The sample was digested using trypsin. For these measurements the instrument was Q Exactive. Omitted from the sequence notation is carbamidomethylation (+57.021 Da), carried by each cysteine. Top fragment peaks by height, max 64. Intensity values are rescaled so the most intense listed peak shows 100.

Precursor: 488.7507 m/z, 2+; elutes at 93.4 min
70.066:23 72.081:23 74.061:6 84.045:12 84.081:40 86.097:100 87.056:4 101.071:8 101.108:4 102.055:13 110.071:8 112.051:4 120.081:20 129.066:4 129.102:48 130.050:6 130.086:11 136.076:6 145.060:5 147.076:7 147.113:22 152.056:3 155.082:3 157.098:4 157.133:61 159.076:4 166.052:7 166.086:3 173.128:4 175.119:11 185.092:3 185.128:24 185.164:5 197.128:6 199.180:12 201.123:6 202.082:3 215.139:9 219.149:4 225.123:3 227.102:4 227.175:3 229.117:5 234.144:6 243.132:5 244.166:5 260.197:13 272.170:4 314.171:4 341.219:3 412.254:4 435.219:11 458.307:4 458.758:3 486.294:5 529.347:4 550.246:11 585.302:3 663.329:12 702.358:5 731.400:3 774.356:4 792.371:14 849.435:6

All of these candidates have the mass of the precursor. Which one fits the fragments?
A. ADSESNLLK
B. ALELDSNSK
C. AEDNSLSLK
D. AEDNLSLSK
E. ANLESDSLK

Answer: B

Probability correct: 99%
Peak assignments: 84.05 immonium E-H2O | 84.08 immonium K-NH3 | 86.10 immonium L/I | 87.06 immonium N | 101.11 immonium K | 102.06 immonium E | 129.10 y1-H2O | 130.09 y1-NH3 | 147.11 y1 | 157.13 a2 | 185.13 b2 | 201.12 LD-CO internal | 202.08 SN internal | 215.14 LE-CO internal | 225.12 LE-H2O internal | 229.12 LD internal | 234.14 y2 | 243.13 LE internal | 314.17 b3 | 435.22 y4 | 550.25 y5 | 663.33 y6 | 774.36 y7-H2O | 792.37 y7